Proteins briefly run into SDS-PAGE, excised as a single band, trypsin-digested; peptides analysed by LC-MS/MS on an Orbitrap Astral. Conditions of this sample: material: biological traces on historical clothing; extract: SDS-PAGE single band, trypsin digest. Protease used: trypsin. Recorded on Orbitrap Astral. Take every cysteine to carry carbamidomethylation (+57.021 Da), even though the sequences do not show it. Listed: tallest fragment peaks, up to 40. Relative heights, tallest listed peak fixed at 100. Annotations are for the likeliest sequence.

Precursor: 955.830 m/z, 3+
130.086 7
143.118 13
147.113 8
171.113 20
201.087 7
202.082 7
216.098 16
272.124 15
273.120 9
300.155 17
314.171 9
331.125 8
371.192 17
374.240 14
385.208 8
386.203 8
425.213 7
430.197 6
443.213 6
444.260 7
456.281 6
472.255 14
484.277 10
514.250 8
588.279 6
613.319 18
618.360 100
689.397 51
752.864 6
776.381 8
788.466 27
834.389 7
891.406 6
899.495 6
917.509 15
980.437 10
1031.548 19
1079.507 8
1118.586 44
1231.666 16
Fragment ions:
- 147.11: y1
- 374.24: y4
- 618.36: y6
- 689.40: y7
- 788.47: y8
- 917.51: y9
- 1031.55: y10
- 1118.59: y11
- 1231.67: y12
- 171.11: b2
- 300.16: b3
- 371.19: b4
- 484.28: b5
- 613.32: b6
- 776.38: b7
- 980.44: b9
- 1079.51: b10
- 130.09: y1-NH3
- 899.50: y9-H2O
- 143.12: a2
- 456.28: a5
- 201.09: internal AE
- 202.08: internal SN
- 216.10: internal NT
- 272.12: internal AEA
- 273.12: internal NTG
- 314.17: internal EAL
- 331.13: internal SNE
- 385.21: internal AEAL
- 386.20: internal GINT
- 443.21: internal EALE
- 472.26: internal PFGGI
Candidate: VAEALEYGM(+15.99)VGINTGLISNEVAPFGGIK
Confidence: very high, 99%
Runners-up: none
Formula: C128H205N31O41S; Share of listed intensity explained: 91%